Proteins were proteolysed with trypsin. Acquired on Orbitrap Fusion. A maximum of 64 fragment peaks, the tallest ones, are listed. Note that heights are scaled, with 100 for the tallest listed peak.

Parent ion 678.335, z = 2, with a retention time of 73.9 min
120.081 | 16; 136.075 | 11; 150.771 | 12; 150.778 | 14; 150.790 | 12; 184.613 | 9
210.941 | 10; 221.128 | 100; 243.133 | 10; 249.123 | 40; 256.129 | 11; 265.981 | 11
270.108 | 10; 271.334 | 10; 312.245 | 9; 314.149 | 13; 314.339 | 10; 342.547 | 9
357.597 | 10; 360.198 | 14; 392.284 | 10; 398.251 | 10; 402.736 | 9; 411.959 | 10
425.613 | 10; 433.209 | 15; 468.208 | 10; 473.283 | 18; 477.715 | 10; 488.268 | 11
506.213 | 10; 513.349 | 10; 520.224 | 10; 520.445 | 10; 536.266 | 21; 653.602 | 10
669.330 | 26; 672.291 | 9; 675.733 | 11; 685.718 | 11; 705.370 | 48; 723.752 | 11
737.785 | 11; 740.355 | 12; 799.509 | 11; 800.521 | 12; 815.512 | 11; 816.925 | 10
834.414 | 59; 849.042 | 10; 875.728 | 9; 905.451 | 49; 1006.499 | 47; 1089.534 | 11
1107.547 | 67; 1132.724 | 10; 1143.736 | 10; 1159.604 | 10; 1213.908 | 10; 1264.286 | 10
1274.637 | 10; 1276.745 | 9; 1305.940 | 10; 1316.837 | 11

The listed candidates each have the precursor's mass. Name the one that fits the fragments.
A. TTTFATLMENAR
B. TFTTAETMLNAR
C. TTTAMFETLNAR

Candidate B. Matched b and y ion counts: 3 for A, 8 for B and 2 for C.

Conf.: firm
Annotation: 120.081 (imm(F)), 221.128 (a(2)), 249.123 (b(2)), 360.198 (y(3)), 433.209 (b(4)-H2O), 473.283 (y(4)), 669.330 (p-H2O++), 705.370 (y(6)), 834.414 (y(7)), 905.451 (y(8)), 1006.499 (y(9)), 1089.534 (y(10)-H2O), 1107.547 (y(10))